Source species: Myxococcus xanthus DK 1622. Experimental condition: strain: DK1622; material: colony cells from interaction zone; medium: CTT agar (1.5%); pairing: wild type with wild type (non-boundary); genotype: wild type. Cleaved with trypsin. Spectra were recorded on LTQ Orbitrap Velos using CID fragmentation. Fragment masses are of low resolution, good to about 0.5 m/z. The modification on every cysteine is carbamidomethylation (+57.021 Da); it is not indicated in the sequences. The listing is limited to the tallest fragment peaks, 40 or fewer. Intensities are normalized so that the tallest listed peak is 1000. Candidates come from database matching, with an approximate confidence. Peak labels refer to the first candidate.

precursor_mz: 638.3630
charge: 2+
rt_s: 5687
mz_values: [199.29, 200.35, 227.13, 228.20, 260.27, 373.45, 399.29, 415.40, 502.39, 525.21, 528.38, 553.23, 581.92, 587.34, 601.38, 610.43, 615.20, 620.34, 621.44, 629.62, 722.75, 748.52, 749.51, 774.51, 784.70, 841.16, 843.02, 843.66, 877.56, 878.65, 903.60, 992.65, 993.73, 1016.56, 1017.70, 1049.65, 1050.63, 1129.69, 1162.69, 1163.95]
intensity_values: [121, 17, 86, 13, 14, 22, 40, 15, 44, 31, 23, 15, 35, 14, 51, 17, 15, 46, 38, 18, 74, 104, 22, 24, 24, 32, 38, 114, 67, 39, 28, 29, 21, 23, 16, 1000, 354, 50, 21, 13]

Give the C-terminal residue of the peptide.
Lysine (K).

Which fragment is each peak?
199.29: a2, 227.13: b2, 260.27: y2, 373.45: y3, 399.29: b4, 502.39: y4, 528.38: b5, 581.92: y10^2, 601.38: y5, 748.52: y6, 749.51: y6+i, 774.51: b7, 877.56: y7, 878.65: y7+i, 903.60: b8, 992.65: y8, 993.73: y8+i, 1016.56: b9, 1017.70: b9+i, 1049.65: y9, 1050.63: y9+i, 1129.69: b10, 1162.69: y10

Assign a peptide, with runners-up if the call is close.
LIGDEFVELLK
Match confidence: confident, 99%
Runners-up: none

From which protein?
MotA/TolQ/ExbB proton channel family protein (MXAN_4669, Q1D3D8), residues 201 to 211.

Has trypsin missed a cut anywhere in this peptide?
No site was missed.

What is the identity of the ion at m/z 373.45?
The identity of the m/z 373.45 peak is y3: the last 3 residues (LLK), charge 1+.